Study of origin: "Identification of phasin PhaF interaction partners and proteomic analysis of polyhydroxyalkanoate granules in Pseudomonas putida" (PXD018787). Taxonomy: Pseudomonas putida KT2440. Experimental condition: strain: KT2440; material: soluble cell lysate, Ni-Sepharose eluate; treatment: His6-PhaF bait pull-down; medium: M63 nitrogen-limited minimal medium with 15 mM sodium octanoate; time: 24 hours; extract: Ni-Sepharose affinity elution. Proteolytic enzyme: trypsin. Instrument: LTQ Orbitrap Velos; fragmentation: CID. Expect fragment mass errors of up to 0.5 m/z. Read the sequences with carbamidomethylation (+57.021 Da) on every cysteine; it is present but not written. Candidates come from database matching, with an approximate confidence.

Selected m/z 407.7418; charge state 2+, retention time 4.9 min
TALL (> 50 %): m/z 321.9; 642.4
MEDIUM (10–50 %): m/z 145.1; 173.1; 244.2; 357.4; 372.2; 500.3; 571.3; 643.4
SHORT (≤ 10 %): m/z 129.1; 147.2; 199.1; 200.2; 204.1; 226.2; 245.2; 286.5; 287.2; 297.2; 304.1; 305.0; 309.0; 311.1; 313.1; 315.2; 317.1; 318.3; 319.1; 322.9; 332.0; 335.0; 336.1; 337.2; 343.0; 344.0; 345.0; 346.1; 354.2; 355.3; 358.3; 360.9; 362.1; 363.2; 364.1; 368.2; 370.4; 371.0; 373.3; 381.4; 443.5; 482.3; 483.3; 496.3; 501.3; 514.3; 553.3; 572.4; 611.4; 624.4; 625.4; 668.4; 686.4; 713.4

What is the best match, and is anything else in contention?
1. TAAAKPAGK (confidence 0.99)

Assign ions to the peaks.
321.9: y7^2, 642.4: y7, 357.4: y8^2, 372.2: y4, 173.1: b2, 571.3: y6, 643.4: y7 isotope, 145.1: a2, 500.3: y5, 244.2: b3, 572.4: y6 isotope, 129.1: y1-H2O, 226.2: b3-H2O, 501.3: y5 isotope, 354.2: y4-H2O, 482.3: y5-H2O, 553.3: y6-H2O, 373.3: y4 isotope, 668.4: b8, 315.2: b4, 287.2: a4, 297.2: b4-H2O, 204.1: y2, 611.4: b7

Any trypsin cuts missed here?
No missed cleavages.